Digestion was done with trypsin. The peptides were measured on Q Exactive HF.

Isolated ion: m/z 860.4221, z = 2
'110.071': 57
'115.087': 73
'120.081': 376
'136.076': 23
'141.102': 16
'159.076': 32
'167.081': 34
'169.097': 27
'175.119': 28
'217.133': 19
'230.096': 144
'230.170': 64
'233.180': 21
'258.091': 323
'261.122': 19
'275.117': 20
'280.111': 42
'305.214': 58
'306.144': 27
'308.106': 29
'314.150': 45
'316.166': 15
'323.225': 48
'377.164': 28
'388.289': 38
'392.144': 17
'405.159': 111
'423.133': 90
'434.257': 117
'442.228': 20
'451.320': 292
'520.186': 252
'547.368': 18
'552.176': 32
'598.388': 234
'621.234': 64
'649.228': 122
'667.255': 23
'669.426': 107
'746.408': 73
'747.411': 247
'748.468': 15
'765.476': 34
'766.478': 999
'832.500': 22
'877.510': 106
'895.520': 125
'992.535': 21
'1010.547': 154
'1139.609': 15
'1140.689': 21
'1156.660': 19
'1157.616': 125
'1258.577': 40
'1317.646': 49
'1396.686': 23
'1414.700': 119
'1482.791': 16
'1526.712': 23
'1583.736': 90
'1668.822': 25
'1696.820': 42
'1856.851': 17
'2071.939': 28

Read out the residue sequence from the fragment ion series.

The precursor is at m/z 860.4221, its charge is 2+, and its neutral mass is 1718.830 Da.

y ladder as read from the C-terminus, with water plus a proton (19.018) as the base:
y1 451.320: +432.302 = K(+304.21)
y2 598.388: +147.068 = F
y3 669.426: +71.038 = A
y4 766.478: +97.052 = P
y5 895.520: +129.042 = E
y6 1010.547: +115.027 = D
y7 1157.616: +147.069 = F
y8 1317.646: +160.030 = C(+57.02)
y9 1414.700: +97.054 = P
MH+ exceeds the last y ion by 305.14, corresponding to a gap that this step does not resolve

Take a proton (1.007) as the start and read the b series from the N-terminus:
b2 159.076: +158.069 = a gap that fits A + S, or G + T (order open)
b3 306.144: +147.068 = F

Putting the steps together: [gap 158.069]FPC(+57.02)FDEPAFK(+304.21). This is not a full sequence.

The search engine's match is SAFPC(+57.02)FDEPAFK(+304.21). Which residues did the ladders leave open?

SA accounts for the 158.069 gap (calc. 158.069).
Calculated mass 1718.830 Da; observed 1718.830 Da.

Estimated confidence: 99%
Peak identities:
120.081,immonium F
141.102,internal PA-CO
159.076,b2
169.097,internal PA
230.096,internal PC(+57.02)-CO
258.091,internal PC(+57.02)
280.111,internal C(+57.02)F-CO
305.214,tag ion
306.144,b3
308.106,internal C(+57.02)F
316.166,internal AFP
392.144,internal FDE
405.159,internal FPC(+57.02)
423.133,internal C(+57.02)FD
451.320,y1
520.186,internal PC(+57.02)FD
552.176,internal C(+57.02)FDE
598.388,y2
649.228,internal PC(+57.02)FDE
669.426,y3
748.468,y4-H2O
766.478,y4
877.510,y5-H2O
895.520,y5
992.535,y6-H2O
1010.547,y6
1139.609,y7-H2O
1157.616,y7
1317.646,y8
1396.686,y9-H2O
1414.700,y9